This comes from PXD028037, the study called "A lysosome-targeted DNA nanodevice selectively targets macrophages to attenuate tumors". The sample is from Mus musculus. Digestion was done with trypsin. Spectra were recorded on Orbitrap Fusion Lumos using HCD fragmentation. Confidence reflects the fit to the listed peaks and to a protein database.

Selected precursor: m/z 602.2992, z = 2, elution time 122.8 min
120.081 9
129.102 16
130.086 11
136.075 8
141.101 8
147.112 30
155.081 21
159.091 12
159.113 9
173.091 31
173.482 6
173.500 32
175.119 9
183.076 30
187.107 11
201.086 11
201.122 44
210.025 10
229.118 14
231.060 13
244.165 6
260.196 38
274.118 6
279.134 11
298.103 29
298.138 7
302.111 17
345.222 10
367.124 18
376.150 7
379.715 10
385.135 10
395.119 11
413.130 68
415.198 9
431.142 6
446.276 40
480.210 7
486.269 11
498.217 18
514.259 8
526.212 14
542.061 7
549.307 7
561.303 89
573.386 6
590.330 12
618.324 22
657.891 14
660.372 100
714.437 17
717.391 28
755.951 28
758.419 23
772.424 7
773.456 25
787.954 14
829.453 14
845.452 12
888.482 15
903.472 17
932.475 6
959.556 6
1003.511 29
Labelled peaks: 129.10 is y1-H2O | 130.09 is y1-NH3 | 147.11 is y1 | 159.09 is W immonium | 173.09 is a2 | 183.08 is b2-H2O | 201.09 is b2 | 201.12 is internal DI-CO | 229.12 is internal DI | 231.06 is internal DD | 260.20 is y2 | 274.12 is internal N(deam)W-CO | 298.10 is b3-H2O | 302.11 is internal N(deam)W | 413.13 is b4-H2O | 415.20 is internal N(deam)WL | 431.14 is b4 | 446.28 is y3 | 526.21 is b5-H2O | 561.30 is y4 | 660.37 is y5 | 773.46 is y6 | 888.48 is y7 | 1003.51 is y8
First choice: EADDIVN(deam)WLK
Probability: 0.99
Modified residues: deamidation on N7 | Molecular formula: C54H82N12O19 | Theoretical neutral mass: 1202.5819 Da | Explained intensity: 58% | Bonds covered: 8 of 9 | Precursor neutral mass: 1202.584 Da | Residues the ladder does not order: E1-A2